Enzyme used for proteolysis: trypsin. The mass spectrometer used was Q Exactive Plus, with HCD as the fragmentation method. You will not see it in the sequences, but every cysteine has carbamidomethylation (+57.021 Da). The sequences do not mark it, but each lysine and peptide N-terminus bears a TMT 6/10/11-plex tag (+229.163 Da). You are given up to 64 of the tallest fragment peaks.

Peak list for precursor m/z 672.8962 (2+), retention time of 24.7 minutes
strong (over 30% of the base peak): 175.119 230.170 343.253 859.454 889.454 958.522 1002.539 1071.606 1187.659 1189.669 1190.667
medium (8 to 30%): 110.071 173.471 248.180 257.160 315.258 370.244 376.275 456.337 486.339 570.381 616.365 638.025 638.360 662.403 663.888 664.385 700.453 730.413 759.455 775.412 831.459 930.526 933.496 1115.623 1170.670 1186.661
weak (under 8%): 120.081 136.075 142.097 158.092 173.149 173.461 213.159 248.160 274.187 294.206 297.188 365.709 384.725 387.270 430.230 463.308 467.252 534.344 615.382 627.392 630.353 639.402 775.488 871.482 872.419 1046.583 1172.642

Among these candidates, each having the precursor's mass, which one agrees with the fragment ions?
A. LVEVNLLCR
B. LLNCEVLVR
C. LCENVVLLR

B; LLNCEVLVR. The matched b and y ions number 4 for A, 16 for B and 4 for C.

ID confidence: 0.99
Fragment annotation:
- 175.119: y(1)+
- 274.187: y(2)+
- 387.270: y(3)+
- 486.339: y(4)+
- 615.382: y(5)+
- 775.412: y(6)+
- 889.454: y(7)+
- 1002.539: y(8)+
- 343.253: b(1)+
- 456.337: b(2)+
- 570.381: b(3)+
- 730.413: b(4)+
- 859.454: b(5)+
- 958.522: b(6)+
- 1071.606: b(7)+
- 1170.670: b(8)+
- 158.092: y(1)-NH3+
- 257.160: y(2)-NH3+
- 370.244: y(3)-NH3+
- 315.258: a(1)+
- 831.459: a(5)+
- 930.526: a(6)+
- 663.888: precursor-H2O++
- 664.385: precursor-NH3++
- 213.159: internal-VL
- 230.170: tag ion